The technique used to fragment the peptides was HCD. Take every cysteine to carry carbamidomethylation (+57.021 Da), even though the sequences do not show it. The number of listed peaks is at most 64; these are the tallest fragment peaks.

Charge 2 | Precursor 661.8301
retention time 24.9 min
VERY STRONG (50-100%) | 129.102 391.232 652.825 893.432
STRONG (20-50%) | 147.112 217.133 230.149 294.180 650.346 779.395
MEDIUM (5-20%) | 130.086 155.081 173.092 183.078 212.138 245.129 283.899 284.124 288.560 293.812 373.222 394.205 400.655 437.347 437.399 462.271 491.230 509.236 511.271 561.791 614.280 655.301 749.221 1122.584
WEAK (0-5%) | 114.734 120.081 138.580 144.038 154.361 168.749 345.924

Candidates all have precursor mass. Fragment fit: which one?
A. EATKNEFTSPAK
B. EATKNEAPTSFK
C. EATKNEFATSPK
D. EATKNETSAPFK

D (EATKNETSAPFK). The number of matched b and y ions is 7 for A, 8 for B, 7 for C and 10 for D.

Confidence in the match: 99%
Fragment assignments:
120.081 → F immonium
129.102 → y1-18
130.086 → y1-17
147.112 → y1
173.092 → a2
183.078 → b2-18
212.138 → int. TK-18
217.133 → int. PF-28
230.149 → int. TK
245.129 → int. PF
284.124 → b3-18
294.180 → y2
373.222 → y3-18
391.232 → y3
462.271 → y4
511.271 → y9^2
561.791 → y10^2
650.346 → y6
652.825 → parent-18^2
655.301 → b6-18
779.395 → y7
893.432 → y8
1122.584 → y10